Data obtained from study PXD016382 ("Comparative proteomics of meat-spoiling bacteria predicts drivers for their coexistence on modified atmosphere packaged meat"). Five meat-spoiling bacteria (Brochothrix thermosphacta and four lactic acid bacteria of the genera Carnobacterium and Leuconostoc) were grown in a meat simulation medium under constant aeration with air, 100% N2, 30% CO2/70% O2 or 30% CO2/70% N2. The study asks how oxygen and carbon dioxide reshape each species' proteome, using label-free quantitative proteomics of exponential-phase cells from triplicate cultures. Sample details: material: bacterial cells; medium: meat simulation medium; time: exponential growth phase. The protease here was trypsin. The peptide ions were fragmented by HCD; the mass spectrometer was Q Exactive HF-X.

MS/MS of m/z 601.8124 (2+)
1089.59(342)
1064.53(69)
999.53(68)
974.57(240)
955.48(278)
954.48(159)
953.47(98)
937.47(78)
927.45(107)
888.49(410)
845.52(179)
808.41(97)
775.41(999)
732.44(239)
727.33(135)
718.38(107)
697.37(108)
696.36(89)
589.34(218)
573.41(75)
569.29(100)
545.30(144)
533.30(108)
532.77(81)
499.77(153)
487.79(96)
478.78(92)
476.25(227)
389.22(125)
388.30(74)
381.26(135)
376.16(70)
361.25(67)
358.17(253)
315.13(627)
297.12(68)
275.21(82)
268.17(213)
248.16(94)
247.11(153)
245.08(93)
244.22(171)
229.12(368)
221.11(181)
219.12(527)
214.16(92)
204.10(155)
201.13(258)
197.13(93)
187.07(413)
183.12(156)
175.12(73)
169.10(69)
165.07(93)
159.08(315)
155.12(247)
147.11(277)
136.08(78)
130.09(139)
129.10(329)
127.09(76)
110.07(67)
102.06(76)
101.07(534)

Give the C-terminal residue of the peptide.
Lysine (K).

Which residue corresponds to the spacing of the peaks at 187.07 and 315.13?
A residue mass of 128.06, that of glutamine (Q), matches the observed gap of 128.06.

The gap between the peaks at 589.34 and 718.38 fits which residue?
It works out to 129.04, which fits glutamate (E) (residue mass 129.04).

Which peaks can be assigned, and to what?
ion	m/z
y1 +K	147.11
y4 +GGQ	389.22
y5 +S	476.25
y6 +L	589.34
y7 +E	718.38
y8 +G	775.41
y9 +I	888.49
b2 +DA	187.07
b3 +Q	315.13
y1-H2O	129.10
y1-NH3	130.09
y10-NH3	999.53
y10-H2O^2+	499.77
b3-H2O	297.12
a2	159.08
immonium Q	101.07
immonium E	102.06

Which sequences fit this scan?
DAQIGELSGGQK
ID confidence: very high, 99%
Looks chimeric with: IDELNTELKK (2+, m/z 601.84): b2 229.12, y2 275.21, b3 358.17, y3 388.30, y6 732.44, y7 845.52, y8 974.57, y9 1089.59